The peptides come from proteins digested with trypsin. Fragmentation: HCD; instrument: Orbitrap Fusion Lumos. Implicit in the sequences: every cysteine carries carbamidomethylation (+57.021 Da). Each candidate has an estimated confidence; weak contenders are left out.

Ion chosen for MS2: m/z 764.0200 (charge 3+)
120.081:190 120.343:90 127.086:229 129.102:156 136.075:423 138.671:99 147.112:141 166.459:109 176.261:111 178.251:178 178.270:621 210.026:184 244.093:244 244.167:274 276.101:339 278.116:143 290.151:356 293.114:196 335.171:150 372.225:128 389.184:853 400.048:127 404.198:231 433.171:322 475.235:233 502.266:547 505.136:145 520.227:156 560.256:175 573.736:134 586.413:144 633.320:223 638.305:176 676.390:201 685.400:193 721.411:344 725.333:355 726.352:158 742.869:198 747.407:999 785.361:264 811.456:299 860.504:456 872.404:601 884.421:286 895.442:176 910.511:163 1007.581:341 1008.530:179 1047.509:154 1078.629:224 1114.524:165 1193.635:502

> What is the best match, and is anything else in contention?
- MQKGDPQVYEELFSYACPK	0.99

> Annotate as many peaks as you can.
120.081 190 imm F
120.343 90 none
127.086 229 none
129.102 156 y1-H2O
136.075 423 imm Y
138.671 99 none
147.112 141 y1
166.459 109 none
176.261 111 none
178.251 178 none
178.270 621 none
210.026 184 none
244.093 244 none
244.167 274 y2
276.101 339 none
278.116 143 none
290.151 356 none
293.114 196 none
335.171 150 none
372.225 128 none
389.184 853 none
400.048 127 none
404.198 231 y3
433.171 322 none
475.235 233 y4
502.266 547 none
505.136 145 none
520.227 156 none
560.256 175 b5
573.736 134 none
586.413 144 none
633.320 223 none
638.305 176 y5
676.390 201 none
685.400 193 none
721.411 344 none
725.333 355 y6
726.352 158 none
742.869 198 none
747.407 999 none
785.361 264 b7
811.456 299 none
860.504 456 none
872.404 601 y7
884.421 286 b8
895.442 176 none
910.511 163 none
1007.581 341 none
1008.530 179 none
1047.509 154 b9
1078.629 224 none
1114.524 165 y9
1193.635 502 none

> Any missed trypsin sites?
1, on the C-terminal side of K3.